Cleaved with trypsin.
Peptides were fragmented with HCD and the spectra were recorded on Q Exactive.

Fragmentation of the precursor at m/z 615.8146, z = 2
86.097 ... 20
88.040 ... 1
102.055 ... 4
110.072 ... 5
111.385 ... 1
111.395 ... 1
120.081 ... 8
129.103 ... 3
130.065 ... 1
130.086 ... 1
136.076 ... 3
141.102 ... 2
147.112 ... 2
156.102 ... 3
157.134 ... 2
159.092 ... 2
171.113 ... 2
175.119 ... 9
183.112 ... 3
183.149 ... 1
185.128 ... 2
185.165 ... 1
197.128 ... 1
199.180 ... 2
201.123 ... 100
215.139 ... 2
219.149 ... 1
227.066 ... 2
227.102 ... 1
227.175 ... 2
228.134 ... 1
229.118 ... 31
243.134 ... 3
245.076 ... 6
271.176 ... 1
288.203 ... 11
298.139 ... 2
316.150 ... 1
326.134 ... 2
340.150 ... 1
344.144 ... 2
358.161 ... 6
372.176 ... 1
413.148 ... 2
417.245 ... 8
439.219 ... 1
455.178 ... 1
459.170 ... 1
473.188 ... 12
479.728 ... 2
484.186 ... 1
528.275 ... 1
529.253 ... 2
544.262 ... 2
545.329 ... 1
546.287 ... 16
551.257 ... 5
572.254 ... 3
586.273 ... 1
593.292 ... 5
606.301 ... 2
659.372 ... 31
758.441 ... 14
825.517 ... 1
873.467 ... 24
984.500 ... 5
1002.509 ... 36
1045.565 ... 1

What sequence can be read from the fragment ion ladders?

With a charge of 2+, the precursor at m/z 615.8146 amounts to 1229.615 Da as a neutral molecule.

y series, read from the C-terminus, starting from water plus a proton (19.018):
y1 175.119: +156.101 = R
y2 288.203: +113.084 = L/I
y3 417.245: +129.042 = E
y4 546.287: +129.042 = E
y5 659.372: +113.085 = L/I
y6 758.441: +99.069 = V
y7 873.467: +115.026 = D
y8 1002.509: +129.042 = E
Between the last y ion and the whole peptide (MH+): 228.11 = possibly D + L/I, or E + V, or M + P

b-ion series, N-terminus onward, starting at 1.007 (a proton):
b2 229.118: +228.111 = possibly D + L/I, or E + V, or M + P
b3 358.161: +129.043 = E
b4 473.188: +115.027 = D
b5 572.254: +99.066 = V

These steps get as far as [gap 228.111]EDVLEELR, leaving the gaps open. L is written for L/I.

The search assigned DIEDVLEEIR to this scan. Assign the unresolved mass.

228.111 Da is DI, whose residues add up to 228.111.
Total: 1229.614 Da calculated, 1229.615 Da from the precursor.

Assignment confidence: 99%
Annotation:
201.12: a2
1002.51: y8
229.12: b2
659.37: y5
873.47: y7
86.10: immonium L/I
546.29: y4
758.44: y6
473.19: b4
288.20: y2
175.12: y1
417.25: y3
245.08: ED internal
358.16: b3
984.50: y8-H2O
102.06: immonium E
243.13: IE internal
572.25: b5
344.14: EDV internal
215.14: IE-CO internal
227.07: ED-H2O internal
544.26: a5
326.13: EDV-H2O internal
88.04: a1
372.18: LEE internal
340.15: b3-H2O
528.28: y4-H2O
455.18: b4-H2O
271.18: y2-NH3